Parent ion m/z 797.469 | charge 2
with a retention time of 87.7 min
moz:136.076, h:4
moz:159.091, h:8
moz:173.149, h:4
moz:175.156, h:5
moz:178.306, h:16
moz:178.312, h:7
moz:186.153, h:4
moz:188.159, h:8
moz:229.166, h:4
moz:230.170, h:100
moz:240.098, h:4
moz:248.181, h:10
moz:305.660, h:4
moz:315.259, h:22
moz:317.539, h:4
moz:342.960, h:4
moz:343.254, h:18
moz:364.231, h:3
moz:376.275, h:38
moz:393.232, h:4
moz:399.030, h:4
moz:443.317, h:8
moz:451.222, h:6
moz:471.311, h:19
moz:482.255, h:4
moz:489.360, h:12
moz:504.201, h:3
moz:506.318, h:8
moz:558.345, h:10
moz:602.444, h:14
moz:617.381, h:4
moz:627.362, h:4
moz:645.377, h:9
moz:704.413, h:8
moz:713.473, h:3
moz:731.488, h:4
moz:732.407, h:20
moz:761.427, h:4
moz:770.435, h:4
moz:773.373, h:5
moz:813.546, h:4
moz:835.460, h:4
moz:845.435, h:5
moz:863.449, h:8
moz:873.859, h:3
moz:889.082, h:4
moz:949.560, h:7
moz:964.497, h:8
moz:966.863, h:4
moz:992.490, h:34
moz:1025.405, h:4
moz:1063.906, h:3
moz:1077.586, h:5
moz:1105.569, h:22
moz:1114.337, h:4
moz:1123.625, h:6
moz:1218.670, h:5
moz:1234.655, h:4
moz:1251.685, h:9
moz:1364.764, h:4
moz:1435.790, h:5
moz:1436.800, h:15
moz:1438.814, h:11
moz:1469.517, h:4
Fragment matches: cleaved tag = 230.170, y(1) = 376.275, b(7) = 992.490, b(8) = 1105.569, a(1) = 315.259, b(5) = 732.407, b(2) = 471.311, b(1) = 343.254, y(3) = 602.444, y(2) = 489.360, b(3) = 558.345, y(9) = 1251.685, b(4) = 645.377, a(7) = 964.497, b(6) = 863.449, a(5) = 704.413, a(2) = 443.317, y(6) = 949.560, y(8) = 1123.625, b(6)-H2O = 845.435, b(9) = 1218.670, a(8) = 1077.586, b(4)-H2O = 627.362, a(4) = 617.381, y(4) = 731.488, a(6) = 835.460, y(9)-NH3 = 1234.655, y(4)-H2O = 713.473
Match: [TMT6plex]-LQSSSMELLK[TMT6plex]
Conf.: 99%
Mods: a TMT 6/10/11-plex tag on the N-terminus and a TMT 6/10/11-plex tag on K10 | Calculated monoisotopic mass: 1592.9213 Da | Intensity explained: 68% | Backbone bonds with an ion: 9 of 9 | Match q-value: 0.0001 | Protein: E3 ubiquitin-protein ligase TRIM31 (Trim31, Q8R0K2) | Order not fixed by the main ion series: none

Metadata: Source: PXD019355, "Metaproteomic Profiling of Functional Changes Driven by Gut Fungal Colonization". Source species: Mus musculus. Experimental condition: material: jejunal tissue. The peptides result from digestion with trypsin. Spectra were recorded on Orbitrap Fusion Lumos using HCD fragmentation.